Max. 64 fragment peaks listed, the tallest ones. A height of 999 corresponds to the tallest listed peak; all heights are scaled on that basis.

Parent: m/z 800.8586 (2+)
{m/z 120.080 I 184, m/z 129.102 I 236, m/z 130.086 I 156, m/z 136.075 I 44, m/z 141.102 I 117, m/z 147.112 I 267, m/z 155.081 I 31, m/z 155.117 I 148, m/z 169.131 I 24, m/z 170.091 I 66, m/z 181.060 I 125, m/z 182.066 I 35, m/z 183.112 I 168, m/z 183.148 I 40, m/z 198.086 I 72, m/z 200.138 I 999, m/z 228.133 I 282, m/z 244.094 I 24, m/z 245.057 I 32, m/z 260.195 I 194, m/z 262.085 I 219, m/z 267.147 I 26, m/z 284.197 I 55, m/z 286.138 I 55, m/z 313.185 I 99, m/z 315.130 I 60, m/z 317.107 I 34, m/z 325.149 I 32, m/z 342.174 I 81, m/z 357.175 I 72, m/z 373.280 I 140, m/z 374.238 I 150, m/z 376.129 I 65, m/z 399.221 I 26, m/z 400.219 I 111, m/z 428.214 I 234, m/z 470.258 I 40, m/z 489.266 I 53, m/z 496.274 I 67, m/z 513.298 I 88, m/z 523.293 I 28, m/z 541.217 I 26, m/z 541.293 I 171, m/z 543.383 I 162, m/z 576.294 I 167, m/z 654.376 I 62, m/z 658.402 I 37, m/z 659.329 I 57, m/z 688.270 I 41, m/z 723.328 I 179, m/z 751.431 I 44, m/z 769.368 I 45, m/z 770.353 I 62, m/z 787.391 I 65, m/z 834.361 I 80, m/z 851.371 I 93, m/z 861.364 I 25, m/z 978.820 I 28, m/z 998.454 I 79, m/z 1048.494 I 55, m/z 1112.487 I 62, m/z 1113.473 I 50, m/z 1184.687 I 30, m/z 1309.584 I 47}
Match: NINM[Oxidation]NFQM[Oxidation]SDNLK (confidence 99%)
Modifications: oxidation on M4 and oxidation on M8; Chemical formula: C65H105N19O24S2; Theoretical neutral mass: 1599.7021 Da; Bond coverage: 10 of 12; Order not fixed by the main ion series: N1-I2, F6-Q7
Peak labels: 120.080 (imm. F), 129.102 (y1-H2O), 130.086 (y1-NH3), 147.112 (y1), 200.138 (a2), 228.133 (b2), 260.195 (y2), 262.085 (int(NM[Oxidation])), 317.107 (int(SDN)), 325.149 (b3-NH3), 342.174 (b3), 374.238 (y3), 489.266 (y4), 576.294 (y5), 659.329 (y6-CH4SO), 723.328 (y6), 787.391 (y7-CH4SO), 834.361 (y7-NH3), 998.454 (y8), 1048.494 (y9-CH4SO), 1112.487 (y9)

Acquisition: The proteins had been digested by trypsin. Spectra were acquired on Q Exactive. Note that fragments of known charge are reported as if singly charged.